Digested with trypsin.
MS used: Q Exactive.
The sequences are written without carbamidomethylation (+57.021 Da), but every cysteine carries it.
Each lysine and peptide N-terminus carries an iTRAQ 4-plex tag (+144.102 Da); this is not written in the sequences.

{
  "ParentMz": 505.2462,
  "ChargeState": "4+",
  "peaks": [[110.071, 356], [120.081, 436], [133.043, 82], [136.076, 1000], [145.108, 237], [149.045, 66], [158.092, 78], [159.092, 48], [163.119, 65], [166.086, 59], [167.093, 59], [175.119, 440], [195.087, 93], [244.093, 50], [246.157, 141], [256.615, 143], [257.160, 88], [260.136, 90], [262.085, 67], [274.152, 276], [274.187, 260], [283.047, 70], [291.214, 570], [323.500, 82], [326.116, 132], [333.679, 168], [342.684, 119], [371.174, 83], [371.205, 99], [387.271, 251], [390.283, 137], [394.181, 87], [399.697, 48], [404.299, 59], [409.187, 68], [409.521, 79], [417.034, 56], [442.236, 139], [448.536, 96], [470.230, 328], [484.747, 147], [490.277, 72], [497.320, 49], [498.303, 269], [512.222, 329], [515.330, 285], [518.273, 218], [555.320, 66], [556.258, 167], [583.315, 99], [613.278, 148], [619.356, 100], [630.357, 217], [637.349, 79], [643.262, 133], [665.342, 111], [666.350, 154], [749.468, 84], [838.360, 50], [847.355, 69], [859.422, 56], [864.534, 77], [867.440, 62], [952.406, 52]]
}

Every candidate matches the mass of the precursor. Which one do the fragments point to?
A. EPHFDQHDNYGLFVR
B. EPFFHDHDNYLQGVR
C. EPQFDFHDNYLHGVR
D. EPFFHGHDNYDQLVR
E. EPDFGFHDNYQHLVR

EPFFHGHDNYDQLVR (D). Totals of matched b and y ions: 4 for A, 6 for B, 4 for C, 14 for D and 5 for E.

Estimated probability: 99%
Peak identities: 110.071: imm(H), 120.081: imm(F), 136.076: imm(Y), 145.108: intact tag, 158.092: y1-NH3, 167.093: internal HG-CO, 175.119: y1, 195.087: internal HG, 244.093: internal DQ, 246.157: a1, 257.160: y2-NH3, 274.152: b1, 274.187: y2, 371.174: b8(3+), 371.205: b2, 387.271: y3, 409.187: b9(3+), 409.521: b9(3+) M+1, 490.277: a3, 497.320: y4-H2O, 498.303: y4-NH3, 515.330: y4, 518.273: b3, 556.258: b8(2+), 613.278: b9(2+), 630.357: y5, 637.349: a4, 665.342: b4, 859.422: b6